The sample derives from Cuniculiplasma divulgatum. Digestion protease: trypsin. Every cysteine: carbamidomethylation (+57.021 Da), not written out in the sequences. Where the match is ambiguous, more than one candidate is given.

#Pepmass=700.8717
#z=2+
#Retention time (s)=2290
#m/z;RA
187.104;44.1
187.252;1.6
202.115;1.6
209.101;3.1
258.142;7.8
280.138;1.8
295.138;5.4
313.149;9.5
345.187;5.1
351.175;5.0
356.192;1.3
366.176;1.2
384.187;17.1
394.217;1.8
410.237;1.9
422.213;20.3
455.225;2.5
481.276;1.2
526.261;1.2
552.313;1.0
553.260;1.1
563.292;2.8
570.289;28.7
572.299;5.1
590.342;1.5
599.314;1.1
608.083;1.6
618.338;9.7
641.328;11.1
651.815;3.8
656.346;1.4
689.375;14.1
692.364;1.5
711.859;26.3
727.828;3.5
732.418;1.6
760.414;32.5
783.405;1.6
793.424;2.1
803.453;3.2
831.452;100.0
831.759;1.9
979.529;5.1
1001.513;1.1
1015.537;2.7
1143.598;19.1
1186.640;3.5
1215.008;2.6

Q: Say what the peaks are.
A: 187.104 [y2], 258.142 [y3], 570.289 [y6], 641.328 [y7], 783.405 [y9], 979.529 [y11], 209.101 [b2], 280.138 [b3], 351.175 [b4], 422.213 [b5], 618.338 [b7], 689.375 [b8], 345.187 [b8(2+)], 760.414 [b9], 831.452 [b10], 1015.537 [b12], 1143.598 [b13], 572.299 [b13(2+)], 656.346 [b15(2+)], 455.225 [y5-H2O], 553.260 [y6-NH3], 563.292 [b13-H2O(2+)], 599.314 [b14-NH3(2+)], 590.342 [a7], 732.418 [a9], 803.453 [a10], 692.364 [prec-NH3(2+)], 313.149 [internal PSQ], 384.187 [internal APSQ]

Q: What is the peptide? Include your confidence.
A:
1. HAAAAPVAAAPSQAPA, probability 0.99

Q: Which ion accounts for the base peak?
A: Peak m/z 831.452 -> b10: the first 10 residues (HAAAAPVAAA), charge 1+.